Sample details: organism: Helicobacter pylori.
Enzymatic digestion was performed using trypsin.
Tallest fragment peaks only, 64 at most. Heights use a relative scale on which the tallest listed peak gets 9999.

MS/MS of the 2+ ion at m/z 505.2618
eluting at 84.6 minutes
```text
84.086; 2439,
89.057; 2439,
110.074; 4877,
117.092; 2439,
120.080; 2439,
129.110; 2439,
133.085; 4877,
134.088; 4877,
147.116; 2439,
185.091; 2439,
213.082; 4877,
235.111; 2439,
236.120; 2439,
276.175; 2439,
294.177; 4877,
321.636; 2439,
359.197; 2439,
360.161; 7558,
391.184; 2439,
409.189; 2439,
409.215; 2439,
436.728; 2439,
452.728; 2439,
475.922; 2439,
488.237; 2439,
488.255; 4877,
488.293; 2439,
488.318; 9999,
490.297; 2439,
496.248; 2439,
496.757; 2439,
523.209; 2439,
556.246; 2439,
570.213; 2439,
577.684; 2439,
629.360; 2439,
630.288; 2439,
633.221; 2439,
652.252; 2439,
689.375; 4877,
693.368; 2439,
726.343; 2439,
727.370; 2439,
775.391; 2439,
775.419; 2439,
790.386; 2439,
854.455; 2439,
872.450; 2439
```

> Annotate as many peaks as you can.
a1 110.07, F immonium 120.08, y1 147.12, b2 235.11, y4-NH3++ 236.12, y2 294.18, b4-H2O 391.18, b4 409.19, y8++ 436.73, y4 488.26, p-H2O++ 496.25, p-NH3++ 496.76, y7 775.42, y8-H2O 854.46, y8 872.45

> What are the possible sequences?
HPSSLGHFK, 0.99